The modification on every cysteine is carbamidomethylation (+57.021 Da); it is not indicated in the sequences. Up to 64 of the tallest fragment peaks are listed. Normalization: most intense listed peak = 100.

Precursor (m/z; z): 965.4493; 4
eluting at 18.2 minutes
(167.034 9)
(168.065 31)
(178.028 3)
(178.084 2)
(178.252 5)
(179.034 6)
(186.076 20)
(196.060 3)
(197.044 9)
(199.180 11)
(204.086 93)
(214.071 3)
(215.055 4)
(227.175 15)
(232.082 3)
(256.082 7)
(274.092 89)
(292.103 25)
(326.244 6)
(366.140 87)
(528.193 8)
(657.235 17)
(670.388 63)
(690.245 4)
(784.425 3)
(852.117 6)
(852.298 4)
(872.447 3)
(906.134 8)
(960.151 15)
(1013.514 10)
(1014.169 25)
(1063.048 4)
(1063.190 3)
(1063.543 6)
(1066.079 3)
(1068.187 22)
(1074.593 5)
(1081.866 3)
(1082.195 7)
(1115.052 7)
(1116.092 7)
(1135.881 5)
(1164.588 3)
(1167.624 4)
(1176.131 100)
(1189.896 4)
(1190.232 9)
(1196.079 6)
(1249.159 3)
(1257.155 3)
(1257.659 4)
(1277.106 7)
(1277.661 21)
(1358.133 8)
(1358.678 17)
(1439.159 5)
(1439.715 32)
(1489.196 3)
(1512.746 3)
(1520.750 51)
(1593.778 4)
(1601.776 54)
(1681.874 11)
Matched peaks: 168.07 (HexNAc-2H2O) | 186.08 (HexNAc-H2O) | 199.18 (a2) | 204.09 (HexNAc) | 227.18 (b2) | 274.09 (NeuAc-H2O) | 292.10 (NeuAc) | 326.24 (b3) | 366.14 (HexHexNAc) | 528.19 (Hex2HexNAc) | 657.24 (HexHexNAcNeuAc) | 670.39 (y6) | 784.43 (Y1^3) | 852.12 (Y2^3) | 872.45 (y8) | 906.13 (Y3^3) | 960.15 (Y4^3) | 1014.17 (Y5^3) | 1074.59 (Y0^2) | 1176.13 (Y1^2) | 1277.66 (Y2^2) | 1358.68 (Y3^2) | 1439.72 (Y4^2) | 1520.75 (Y5^2)
Best hit: IIVPLNNRENISDPTSPLR, glycosylated (about 1711 Da of glycan, composition uncertain) (probable)
Measured neutral mass: 3857.768 Da

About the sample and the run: Species of origin: Homo sapiens. Sample details: material: blood plasma IgG; clinical group: healthy control. The proteins were cleaved with trypsin. Instrument = Orbitrap Fusion Lumos; fragmentation = HCD.